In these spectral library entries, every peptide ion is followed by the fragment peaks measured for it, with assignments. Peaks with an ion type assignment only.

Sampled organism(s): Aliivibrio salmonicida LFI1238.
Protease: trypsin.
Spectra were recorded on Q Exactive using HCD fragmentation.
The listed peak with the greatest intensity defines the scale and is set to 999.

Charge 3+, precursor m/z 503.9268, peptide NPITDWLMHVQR
110.072 728 H immonium
159.092 999 W immonium
175.119 637 y1
183.149 779 internal-PI-CO
184.108 220 a2
195.077 214 b2-NH3
211.144 220 internal-PI
270.156 524 y4++
272.175 210 internal-WL-CO
300.170 149 internal-WL
303.177 369 y2
308.161 268 b3-NH3
335.676 236 y5++
392.218 261 y6++
402.246 616 y3
403.158 183 internal-TDW
476.745 191 y7-NH3++
485.258 471 y7++
539.305 932 y4
542.771 230 y8++
593.295 262 y9++
670.345 940 y5
783.429 423 y6
Estimated probability: 0.99

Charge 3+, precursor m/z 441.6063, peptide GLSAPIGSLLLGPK
127.087 61 internal-GP-CO
129.102 87 y1-H2O
130.086 39 y1-NH3
131.081 114 internal-SA-CO
143.118 999 a2
147.113 74 y1
155.081 87 internal-GP
159.076 39 internal-SA
171.113 240 b2
173.128 89 internal-LS-CO
183.149 505 internal-PI-CO
201.123 36 internal-LS
211.144 114 internal-PI
226.155 54 y2-H2O
240.134 171 b3-H2O
244.165 175 y2
256.129 39 internal-SAP
258.145 76 b3
268.165 74 internal-PIG
283.176 52 y3-H2O
301.187 401 y3
311.171 111 b4-H2O
329.182 49 b4
408.224 61 b5-H2O
414.271 243 y4
426.234 52 b5
488.813 85 y10-H2O++
497.818 92 y10++
527.355 218 y5
640.439 68 y6
727.470 58 y7
766.481 74 y8-H2O
784.492 352 y8
897.576 73 y9
Estimated probability: 0.99

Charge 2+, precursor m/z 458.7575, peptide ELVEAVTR
72.081 999 V immonium
84.045 79 E-H2O immonium
86.097 459 L/I immonium
102.055 128 a1
173.128 57 internal-VT-CO
175.119 131 y1
201.123 272 internal-VT
215.139 269 a2
225.123 45 b2-H2O
229.118 185 internal-VE
243.134 95 b2
276.167 71 y2
375.235 55 y3
446.272 148 y4
575.314 133 y5
674.382 53 y6
Estimated probability: 0.99

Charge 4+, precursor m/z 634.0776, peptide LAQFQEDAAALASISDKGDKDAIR
175.119 343 y1
185.128 369 b2
200.103 140 internal-AQ
201.123 170 internal-SI
258.108 119 internal-QE
276.134 233 internal-QF
313.187 230 b3
359.240 458 y3
451.759 247 y8++
474.267 115 y4
552.786 450 y10++
602.362 310 y5
609.328 219 y11++
652.844 677 y12++
679.356 114 y13-H2O++
688.362 999 y13++
744.904 363 y14++
774.411 446 y7
780.422 322 y15++
815.940 173 y16++
832.382 131 b7
902.509 263 y8
903.420 121 b8
973.495 144 y19++
1017.539 116 y9
1045.494 122 b10
1104.563 365 y10
1304.680 119 y12
Estimated probability: 0.99

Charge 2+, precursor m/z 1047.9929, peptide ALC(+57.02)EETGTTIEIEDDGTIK
147.113 161 y1
157.133 331 a2
185.128 242 b2
260.197 130 y2
262.085 324 internal-C(+57.02)E-CO
274.121 114 internal-LC(+57.02)
290.080 999 internal-C(+57.02)E
345.159 582 b3
400.254 125 y4-H2O
401.112 126 internal-C(+57.02)EE-H2O
418.266 670 y4
419.122 754 internal-C(+57.02)EE
474.201 203 b4
520.171 179 internal-C(+57.02)EET
533.293 485 y5
648.319 396 y6
759.352 108 y7-H2O
777.361 545 y7
890.447 469 y8
1001.477 179 y9-H2O
1019.490 696 y9
1132.574 448 y10
1233.620 518 y11
1334.669 284 y12
1373.685 183 y13-H2O
1391.690 616 y13
1474.722 111 y14-H2O
1492.737 588 y14
1603.770 107 y15-H2O
1621.784 161 y15
1750.821 117 y16
Estimated probability: 0.99